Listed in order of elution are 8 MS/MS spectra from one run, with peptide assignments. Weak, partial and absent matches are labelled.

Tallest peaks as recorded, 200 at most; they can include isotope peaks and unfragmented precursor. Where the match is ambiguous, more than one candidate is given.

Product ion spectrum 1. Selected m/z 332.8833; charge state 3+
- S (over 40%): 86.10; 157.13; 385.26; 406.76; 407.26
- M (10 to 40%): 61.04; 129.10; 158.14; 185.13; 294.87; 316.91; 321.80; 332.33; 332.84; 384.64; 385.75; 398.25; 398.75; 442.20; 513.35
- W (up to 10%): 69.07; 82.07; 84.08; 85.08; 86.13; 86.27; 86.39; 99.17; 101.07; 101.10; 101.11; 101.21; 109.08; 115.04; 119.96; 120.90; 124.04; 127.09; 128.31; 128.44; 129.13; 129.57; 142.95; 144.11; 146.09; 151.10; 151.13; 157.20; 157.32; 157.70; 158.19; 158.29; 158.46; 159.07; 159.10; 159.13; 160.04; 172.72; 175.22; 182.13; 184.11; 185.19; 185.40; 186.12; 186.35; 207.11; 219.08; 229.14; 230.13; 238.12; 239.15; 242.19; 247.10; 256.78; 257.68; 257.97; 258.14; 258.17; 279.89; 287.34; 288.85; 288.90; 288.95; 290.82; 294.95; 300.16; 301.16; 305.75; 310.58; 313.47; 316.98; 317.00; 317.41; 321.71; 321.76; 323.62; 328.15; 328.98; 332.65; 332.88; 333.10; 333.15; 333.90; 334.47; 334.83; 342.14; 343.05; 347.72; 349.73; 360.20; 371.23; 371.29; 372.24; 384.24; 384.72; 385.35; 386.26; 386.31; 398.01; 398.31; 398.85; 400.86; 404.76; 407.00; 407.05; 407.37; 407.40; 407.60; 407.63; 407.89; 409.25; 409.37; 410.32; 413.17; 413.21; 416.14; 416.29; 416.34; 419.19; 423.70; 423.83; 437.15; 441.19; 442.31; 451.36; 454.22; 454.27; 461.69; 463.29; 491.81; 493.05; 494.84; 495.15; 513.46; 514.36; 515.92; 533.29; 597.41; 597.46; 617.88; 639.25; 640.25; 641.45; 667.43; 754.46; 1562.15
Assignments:
416.29,y3 +LKR
513.35,y4 +P
371.23,y6²⁺ +GK(+43.01)
406.76,y7²⁺ +A
463.29,y8²⁺ +I
185.13,b2 +AI
347.72,b7²⁺
667.43,y5-NH3
398.25,y7-NH3²⁺
157.13,a2
242.19,internal LK
84.08,K-NH3 immonium
86.10,L/I immonium
398.75,y7-NH3²⁺ M+1
407.26,y7²⁺ M+1
514.36,y4 M+1
Proposed sequence: AIAGK(+43.01)PLKR (moderate)

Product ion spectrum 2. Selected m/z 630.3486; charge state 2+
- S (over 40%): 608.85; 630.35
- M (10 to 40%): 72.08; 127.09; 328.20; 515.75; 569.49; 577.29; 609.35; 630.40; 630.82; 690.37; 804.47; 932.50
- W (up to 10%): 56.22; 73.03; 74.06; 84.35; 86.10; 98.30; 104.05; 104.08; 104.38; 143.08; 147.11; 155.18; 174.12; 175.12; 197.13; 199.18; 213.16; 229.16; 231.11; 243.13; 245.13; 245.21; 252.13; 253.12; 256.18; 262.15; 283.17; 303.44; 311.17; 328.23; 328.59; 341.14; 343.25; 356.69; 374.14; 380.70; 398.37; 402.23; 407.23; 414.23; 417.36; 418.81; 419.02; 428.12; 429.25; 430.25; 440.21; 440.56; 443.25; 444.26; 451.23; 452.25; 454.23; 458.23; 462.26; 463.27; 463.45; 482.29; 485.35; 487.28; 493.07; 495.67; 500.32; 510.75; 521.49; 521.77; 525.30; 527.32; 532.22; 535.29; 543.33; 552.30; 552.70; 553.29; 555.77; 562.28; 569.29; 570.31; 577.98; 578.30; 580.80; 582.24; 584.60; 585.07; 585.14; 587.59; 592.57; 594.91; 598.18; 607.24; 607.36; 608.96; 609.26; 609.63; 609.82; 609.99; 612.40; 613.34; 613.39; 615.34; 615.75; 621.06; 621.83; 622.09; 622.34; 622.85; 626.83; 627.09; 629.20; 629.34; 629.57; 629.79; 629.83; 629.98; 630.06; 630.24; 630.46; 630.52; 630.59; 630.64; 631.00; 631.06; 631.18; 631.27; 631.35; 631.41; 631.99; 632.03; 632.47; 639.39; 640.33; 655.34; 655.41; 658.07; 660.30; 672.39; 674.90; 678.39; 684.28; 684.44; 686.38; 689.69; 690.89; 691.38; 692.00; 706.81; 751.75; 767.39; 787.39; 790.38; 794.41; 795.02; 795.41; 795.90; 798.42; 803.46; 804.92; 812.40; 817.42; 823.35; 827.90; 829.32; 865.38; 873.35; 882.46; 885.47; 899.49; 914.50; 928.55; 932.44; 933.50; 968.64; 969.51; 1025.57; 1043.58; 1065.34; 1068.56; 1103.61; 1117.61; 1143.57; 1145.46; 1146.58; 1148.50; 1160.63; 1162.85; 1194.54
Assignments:
175.12,y1 +R
262.15,y2 +S
462.26,y4 +TV
577.29,y5 +D
690.37,y6 +L
803.46,y7 +I
402.23,y7²⁺
932.50,y8 +E
1103.61,y9 +K(+43.01)
552.30,y9²⁺
1160.63,y10 +G
580.80,y10²⁺
328.20,b3 +VGK(+43.01)
570.31,b5 +EI
798.42,b7 +LD
245.13,y2-NH3
444.26,y4-H2O
311.17,b3-NH3
440.21,b4-NH3
553.29,b5-NH3
882.46,b8-NH3
1068.56,b10-NH3
621.83,precursor-NH3²⁺
630.35,precursor²⁺
443.25,internal ILDT
72.08,V immonium
86.10,L/I immonium
463.27,y4 M+1
622.34,precursor-NH3²⁺ M+1
691.38,y6 M+1
933.50,y8 M+1
Proposed sequence: VGK(+43.01)EILDTVSR (high)
Theoretical neutral mass: 1258.6881 Da | Source protein: Stress response protein (usp, I3R8Y2)

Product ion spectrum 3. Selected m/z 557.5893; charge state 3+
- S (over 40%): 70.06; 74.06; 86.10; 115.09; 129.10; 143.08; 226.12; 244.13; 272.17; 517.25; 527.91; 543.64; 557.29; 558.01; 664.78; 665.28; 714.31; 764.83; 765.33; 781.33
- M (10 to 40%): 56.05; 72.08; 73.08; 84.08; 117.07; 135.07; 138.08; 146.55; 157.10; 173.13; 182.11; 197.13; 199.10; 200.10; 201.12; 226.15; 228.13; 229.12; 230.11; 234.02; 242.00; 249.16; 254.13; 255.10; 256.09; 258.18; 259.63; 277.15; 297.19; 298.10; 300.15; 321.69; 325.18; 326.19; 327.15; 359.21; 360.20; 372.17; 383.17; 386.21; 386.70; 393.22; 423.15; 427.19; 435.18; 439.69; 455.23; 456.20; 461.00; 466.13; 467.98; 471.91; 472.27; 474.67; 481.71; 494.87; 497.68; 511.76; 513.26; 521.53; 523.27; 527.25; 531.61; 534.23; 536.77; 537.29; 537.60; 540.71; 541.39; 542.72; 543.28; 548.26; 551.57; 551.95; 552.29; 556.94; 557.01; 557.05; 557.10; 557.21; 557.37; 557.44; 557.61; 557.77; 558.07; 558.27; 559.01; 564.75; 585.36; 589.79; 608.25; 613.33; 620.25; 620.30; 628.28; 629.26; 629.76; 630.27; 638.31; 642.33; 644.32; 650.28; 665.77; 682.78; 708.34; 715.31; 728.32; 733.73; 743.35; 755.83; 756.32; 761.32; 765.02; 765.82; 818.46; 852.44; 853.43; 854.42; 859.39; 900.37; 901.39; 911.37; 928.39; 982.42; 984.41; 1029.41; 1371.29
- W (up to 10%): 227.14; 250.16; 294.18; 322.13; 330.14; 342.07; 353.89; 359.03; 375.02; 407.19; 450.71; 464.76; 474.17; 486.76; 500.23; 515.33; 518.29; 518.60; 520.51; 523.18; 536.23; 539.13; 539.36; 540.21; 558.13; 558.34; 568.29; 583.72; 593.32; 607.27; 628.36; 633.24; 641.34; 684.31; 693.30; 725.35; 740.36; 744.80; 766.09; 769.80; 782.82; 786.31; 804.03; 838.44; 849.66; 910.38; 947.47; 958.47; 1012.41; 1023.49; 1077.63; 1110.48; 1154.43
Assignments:
517.25,y4
743.35,y6 +PE
372.17,y6²⁺
564.75,y9²⁺ +TD(+21.98)F
629.26,y10²⁺ +E
664.78,y11²⁺ +A
714.31,y12²⁺ +V
764.83,y13²⁺ +T
143.08,b2 +AA
244.13,b3 +T
543.28,b6 +VAE
644.32,b7 +T
781.33,b8 +D(+21.98)
928.39,b9 +F
500.23,y4-NH3
628.28,y5-H2O
725.35,y6-H2O
1110.48,y9-H2O
620.25,y10-H2O²⁺
755.83,y13-H2O²⁺
756.32,y13-NH3²⁺
226.12,b3-H2O
910.38,b9-H2O
115.09,a2
551.57,precursor-H2O³⁺
70.06,P immonium
72.08,V immonium
74.06,T immonium
629.76,y10²⁺ M+1
630.27,y10²⁺ M+2
665.28,y11²⁺ M+1
765.33,y13²⁺ M+1
Proposed sequence: AATVAETDFPEPMNR with a sodium ion in place of a proton (+21.982 Da) (unlocalised) (high)
Source protein: (2Fe-2S)-binding protein (fdx, I3R5R2)

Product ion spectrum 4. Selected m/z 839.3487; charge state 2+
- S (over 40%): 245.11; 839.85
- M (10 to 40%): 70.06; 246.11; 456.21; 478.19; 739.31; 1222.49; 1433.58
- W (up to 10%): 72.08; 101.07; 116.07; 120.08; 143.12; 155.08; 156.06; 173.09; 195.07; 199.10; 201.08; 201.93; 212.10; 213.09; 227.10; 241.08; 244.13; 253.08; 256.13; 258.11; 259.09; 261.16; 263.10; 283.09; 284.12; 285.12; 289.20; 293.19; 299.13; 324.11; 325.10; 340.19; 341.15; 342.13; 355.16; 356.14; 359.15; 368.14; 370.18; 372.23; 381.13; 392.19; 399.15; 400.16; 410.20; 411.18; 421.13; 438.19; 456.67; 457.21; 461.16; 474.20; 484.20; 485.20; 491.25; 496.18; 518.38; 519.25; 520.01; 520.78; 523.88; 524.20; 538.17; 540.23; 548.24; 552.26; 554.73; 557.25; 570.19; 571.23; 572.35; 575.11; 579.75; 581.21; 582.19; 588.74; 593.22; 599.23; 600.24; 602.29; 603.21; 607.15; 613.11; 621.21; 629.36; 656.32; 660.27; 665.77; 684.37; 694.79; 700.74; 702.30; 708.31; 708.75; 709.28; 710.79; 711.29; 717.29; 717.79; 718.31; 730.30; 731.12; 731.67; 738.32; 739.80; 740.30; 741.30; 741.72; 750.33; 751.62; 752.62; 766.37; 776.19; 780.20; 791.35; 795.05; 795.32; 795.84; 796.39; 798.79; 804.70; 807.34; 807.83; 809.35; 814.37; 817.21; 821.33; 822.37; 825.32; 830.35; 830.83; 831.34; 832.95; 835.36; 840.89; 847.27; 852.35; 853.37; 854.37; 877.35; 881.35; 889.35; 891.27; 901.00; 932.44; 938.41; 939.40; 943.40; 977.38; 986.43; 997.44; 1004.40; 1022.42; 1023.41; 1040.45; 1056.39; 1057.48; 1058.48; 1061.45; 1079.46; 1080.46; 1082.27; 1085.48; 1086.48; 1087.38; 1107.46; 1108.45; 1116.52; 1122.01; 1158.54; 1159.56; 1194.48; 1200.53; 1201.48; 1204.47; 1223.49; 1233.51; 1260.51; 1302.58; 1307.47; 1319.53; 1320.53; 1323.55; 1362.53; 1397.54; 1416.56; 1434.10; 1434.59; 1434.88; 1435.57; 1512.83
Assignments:
245.11,y2 +PE
359.15,y3 +N
456.21,y4 +P
593.22,y5 +D(+21.98)
740.30,y6 +F
853.37,y7 +I
1079.46,y9 +PE
1194.48,y10 +D
1323.55,y11 +E
201.08,b2 +AE
258.11,b3 +G
355.16,b4 +P
484.20,b5 +E
599.23,b6 +D
825.32,b8 +PE
938.41,b9 +I
1085.48,b10 +F
1222.49,b11 +D(+21.98)
1319.53,b12 +P
1433.58,b13 +N
227.10,y2-H2O
341.15,y3-H2O
342.13,y3-NH3
835.36,y7-H2O
1061.45,y9-H2O
581.21,b6-H2O
1204.47,b11-H2O
1416.56,b13-NH3
173.09,a2
571.23,a6
1057.48,a10
830.35,precursor-H2O²⁺
830.83,precursor-NH3²⁺
155.08,internal GP
212.10,internal PN
213.09,internal DP
340.19,internal PEI
496.18,internal FD(+21.98)PN
70.06,P immonium
120.08,F immonium
246.11,y2 M+1
457.21,y4 M+1
600.24,b6 M+1
741.30,y6 M+1
854.37,y7 M+1
1080.46,y9 M+1
1086.48,b10 M+1
1223.49,b11 M+1
1320.53,b12 M+1
1434.59,b13 M+1
Proposed sequence: AEGPEDPEIFDPNPE and a sodium ion in place of a proton (+21.982 Da), position not fixed by the fragments (high)
Source protein: Copper-containing nitrite reductase (aniA, I3R6L2)

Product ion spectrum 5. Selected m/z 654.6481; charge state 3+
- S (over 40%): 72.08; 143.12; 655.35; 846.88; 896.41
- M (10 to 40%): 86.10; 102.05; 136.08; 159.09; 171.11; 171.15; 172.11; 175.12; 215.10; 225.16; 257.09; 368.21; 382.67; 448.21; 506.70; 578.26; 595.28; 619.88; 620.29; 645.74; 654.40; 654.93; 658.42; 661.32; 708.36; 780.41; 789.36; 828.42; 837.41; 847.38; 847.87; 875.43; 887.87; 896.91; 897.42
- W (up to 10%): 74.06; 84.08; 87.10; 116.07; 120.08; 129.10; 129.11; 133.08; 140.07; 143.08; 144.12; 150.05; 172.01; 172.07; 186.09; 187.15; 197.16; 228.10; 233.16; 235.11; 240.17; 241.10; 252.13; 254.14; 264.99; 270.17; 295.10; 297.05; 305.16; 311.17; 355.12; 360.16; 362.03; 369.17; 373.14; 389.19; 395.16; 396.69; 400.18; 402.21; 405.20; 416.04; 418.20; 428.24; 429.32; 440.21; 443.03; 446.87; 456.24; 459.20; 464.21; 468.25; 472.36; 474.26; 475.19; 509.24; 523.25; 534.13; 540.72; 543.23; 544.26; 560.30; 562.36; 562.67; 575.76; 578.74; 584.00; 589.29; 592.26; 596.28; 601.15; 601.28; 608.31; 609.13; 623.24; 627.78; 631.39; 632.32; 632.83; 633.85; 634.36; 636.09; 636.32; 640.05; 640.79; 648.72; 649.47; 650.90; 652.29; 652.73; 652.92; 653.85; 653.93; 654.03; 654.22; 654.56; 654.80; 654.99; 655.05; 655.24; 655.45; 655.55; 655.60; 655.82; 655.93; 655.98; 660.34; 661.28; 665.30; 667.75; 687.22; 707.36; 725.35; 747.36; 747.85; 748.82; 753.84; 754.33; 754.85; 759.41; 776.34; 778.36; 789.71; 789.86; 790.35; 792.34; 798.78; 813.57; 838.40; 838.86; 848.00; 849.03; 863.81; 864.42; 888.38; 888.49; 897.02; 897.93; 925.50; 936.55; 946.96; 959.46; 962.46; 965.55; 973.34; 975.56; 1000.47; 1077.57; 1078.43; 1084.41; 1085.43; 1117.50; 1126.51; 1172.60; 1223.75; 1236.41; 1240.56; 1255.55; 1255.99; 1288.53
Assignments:
175.12,y1 +R
448.21,y4 +SGE
595.28,y5 +F
708.36,y6 +I
837.41,y7 +E
1000.47,y8 +Y
753.84,y13²⁺
789.36,y14²⁺ +A
846.88,y15²⁺ +D
896.41,y16²⁺ +V
171.11,b2 +AV
962.46,b10
578.26,y5-NH3
143.12,a2
186.09,internal NA
235.11,internal AY
72.08,V immonium
86.10,L/I immonium
102.05,E immonium
120.08,F immonium
136.08,Y immonium
144.12,a2 M+1
596.28,y5 M+1
789.86,y14²⁺ M+1
847.38,y15²⁺ M+1
896.91,y16²⁺ M+1
897.42,y16²⁺ M+2
897.93,y16²⁺ M+3
Proposed sequence: AVVDAGEINAYEIFSGER with a sodium ion in place of a proton (+21.982 Da); the site is not settled (high)
Source protein: A-type ATP synthase subunit I (atpI, I3R1C6)

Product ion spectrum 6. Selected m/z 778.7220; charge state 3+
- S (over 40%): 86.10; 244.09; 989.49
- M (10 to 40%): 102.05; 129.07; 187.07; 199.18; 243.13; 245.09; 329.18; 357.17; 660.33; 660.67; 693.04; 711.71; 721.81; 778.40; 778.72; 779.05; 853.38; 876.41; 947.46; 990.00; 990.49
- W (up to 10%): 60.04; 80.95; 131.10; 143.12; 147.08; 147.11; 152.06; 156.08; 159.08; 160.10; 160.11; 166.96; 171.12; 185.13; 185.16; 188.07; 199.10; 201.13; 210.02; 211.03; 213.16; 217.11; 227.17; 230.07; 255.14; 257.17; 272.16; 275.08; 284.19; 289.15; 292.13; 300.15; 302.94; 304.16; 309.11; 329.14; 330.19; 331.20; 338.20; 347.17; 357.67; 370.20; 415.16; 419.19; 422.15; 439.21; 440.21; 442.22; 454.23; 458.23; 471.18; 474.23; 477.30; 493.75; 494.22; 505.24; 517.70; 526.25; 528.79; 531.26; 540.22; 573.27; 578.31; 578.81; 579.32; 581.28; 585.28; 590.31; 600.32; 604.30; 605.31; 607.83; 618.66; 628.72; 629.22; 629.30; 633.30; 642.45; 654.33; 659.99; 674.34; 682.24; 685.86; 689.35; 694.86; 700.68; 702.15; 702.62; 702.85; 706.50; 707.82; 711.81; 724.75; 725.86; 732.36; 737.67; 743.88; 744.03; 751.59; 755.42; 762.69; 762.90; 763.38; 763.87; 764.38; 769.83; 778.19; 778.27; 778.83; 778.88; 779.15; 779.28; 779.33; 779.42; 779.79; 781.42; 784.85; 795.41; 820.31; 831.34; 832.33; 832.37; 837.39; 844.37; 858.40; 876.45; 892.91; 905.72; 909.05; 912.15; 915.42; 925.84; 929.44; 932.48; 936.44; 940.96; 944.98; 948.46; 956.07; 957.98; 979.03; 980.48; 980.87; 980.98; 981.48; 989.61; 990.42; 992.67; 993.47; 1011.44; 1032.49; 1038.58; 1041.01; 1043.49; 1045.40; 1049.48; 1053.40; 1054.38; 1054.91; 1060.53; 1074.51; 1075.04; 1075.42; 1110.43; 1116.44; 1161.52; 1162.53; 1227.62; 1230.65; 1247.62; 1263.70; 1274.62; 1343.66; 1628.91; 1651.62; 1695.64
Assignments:
505.24,y4
604.30,y5 +V
732.36,y6 +Q
876.41,y8 +GS
947.46,y9 +A
474.23,y9²⁺
1060.53,y10 +I
876.45,y16²⁺
940.96,y17²⁺ +E
989.49,y18²⁺ +P
187.07,b2 +DA
244.09,b3 +G
357.17,b4 +L
454.23,b5 +P
1274.62,b12
858.40,y8-H2O
929.44,y9-H2O
578.31,y11-H2O²⁺
980.48,y18-H2O²⁺
980.98,y18-NH3²⁺
993.47,b10-NH3
159.08,a2
778.72,precursor³⁺
86.10,L/I immonium
188.07,b2 M+1
245.09,b3 M+1
578.81,y11-H2O²⁺ M+1
779.05,precursor³⁺ M+1
948.46,y9 M+1
981.48,y18-NH3²⁺ M+1
990.00,y18²⁺ M+1
Proposed sequence: DAGLPENITVEIIAGSQVTDNR with a sodium ion in place of a proton (+21.982 Da); the site is not settled (low)

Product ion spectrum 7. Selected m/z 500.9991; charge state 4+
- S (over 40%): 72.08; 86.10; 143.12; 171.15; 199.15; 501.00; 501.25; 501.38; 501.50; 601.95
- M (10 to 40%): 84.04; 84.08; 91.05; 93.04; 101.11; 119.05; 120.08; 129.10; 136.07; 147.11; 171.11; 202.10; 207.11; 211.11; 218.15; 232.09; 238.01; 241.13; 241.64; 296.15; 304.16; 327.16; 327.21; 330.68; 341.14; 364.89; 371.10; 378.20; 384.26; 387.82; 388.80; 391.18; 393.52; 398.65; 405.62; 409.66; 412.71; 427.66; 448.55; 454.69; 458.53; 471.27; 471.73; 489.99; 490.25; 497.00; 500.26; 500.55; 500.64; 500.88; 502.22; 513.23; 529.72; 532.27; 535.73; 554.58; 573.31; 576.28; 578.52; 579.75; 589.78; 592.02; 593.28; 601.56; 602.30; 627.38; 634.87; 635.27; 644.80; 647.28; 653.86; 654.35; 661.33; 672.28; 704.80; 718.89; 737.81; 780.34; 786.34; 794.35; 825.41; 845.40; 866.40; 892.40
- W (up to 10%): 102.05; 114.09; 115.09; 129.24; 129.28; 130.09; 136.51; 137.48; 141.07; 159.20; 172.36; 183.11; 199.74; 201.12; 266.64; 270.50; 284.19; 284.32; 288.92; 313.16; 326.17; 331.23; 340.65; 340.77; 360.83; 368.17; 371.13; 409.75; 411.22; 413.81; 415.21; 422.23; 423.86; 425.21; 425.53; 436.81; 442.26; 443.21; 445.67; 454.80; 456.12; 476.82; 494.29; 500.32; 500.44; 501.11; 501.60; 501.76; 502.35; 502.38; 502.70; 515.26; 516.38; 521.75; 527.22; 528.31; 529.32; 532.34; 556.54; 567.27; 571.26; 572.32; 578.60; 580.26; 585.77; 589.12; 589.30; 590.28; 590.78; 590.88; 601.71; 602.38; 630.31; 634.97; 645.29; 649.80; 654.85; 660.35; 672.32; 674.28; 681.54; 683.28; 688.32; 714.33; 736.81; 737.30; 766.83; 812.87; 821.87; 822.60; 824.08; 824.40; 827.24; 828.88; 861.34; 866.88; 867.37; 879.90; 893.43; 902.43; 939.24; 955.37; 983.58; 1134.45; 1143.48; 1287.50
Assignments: nothing assigned
Proposed sequence: none found

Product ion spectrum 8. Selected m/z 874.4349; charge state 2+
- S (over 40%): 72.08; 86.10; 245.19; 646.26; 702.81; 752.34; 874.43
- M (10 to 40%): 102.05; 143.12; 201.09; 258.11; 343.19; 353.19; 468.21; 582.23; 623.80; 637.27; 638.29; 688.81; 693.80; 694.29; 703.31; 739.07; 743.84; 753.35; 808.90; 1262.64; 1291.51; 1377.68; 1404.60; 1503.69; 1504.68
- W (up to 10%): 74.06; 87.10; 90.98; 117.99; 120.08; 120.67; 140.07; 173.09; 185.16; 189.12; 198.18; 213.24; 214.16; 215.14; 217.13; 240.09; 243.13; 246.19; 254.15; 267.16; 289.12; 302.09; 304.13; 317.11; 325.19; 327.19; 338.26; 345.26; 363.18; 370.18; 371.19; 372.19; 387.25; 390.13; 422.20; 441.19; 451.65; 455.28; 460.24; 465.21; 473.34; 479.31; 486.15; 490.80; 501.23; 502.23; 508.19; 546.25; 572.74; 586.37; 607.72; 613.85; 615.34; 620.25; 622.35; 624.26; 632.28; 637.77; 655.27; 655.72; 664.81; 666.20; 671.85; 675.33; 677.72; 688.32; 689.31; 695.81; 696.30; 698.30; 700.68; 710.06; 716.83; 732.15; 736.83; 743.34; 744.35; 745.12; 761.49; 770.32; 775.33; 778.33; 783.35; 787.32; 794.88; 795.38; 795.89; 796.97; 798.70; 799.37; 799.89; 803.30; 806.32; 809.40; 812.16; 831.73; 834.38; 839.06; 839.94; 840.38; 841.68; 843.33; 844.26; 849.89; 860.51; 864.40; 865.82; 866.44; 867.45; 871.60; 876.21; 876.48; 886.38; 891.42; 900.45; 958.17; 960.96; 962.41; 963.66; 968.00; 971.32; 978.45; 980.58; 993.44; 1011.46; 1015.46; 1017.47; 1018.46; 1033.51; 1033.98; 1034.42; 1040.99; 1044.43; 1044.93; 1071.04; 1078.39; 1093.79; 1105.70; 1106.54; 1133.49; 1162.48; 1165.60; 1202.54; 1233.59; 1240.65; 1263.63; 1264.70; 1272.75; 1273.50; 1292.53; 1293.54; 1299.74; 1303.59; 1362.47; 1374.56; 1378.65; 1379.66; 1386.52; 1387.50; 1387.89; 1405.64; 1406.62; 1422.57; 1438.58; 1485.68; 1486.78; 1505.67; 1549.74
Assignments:
245.19,y2 +IL
866.44,y7
1165.60,y10 +DAI
1262.64,y11 +P
1377.68,y12 +D
201.09,b2 +EA
258.11,b3 +G
371.19,b4 +L
698.30,b7 +DPD
1011.46,b10 +AIE
1162.48,b11 +E(+21.98)
1291.51,b12 +E
1404.60,b13 +L
1503.69,b14 +V
240.09,b3-H2O
353.19,b4-H2O
468.21,b5-H2O
864.40,b9-H2O
993.44,b10-H2O
1273.50,b12-H2O
1485.68,b14-H2O
102.05,a1
173.09,a2
343.19,a4
874.43,precursor²⁺
441.19,internal LDPD
72.08,V immonium
86.10,L/I immonium
87.10,L/I immonium M+1
1263.63,y11 M+1
1504.68,b14 M+1
Proposed sequence: EAGLDPDAIEEELVIL and a sodium ion in place of a proton (+21.982 Da), position not fixed by the fragments (high)
Source protein: A-type ATP synthase subunit C (atpC, I3R1C9)

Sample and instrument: Organism of origin: Haloferax mediterranei ATCC 33500. Sample details: strain: R-4 (ATCC 33500); material: membrane fraction (detergent micelles); genotype: wild type; treatment: anaerobic with 50 mM nitrate (denitrifying); time: 6 days anaerobic incubation; medium: 20% salt water with 0.5% yeast extract; extract: Triton X-100 solubilised membrane proteins; method: reversed-phase peptide LC, positive ESI QTOF, Auto MS/MS. Proteins were proteolysed with trypsin. Dissociation method: CID.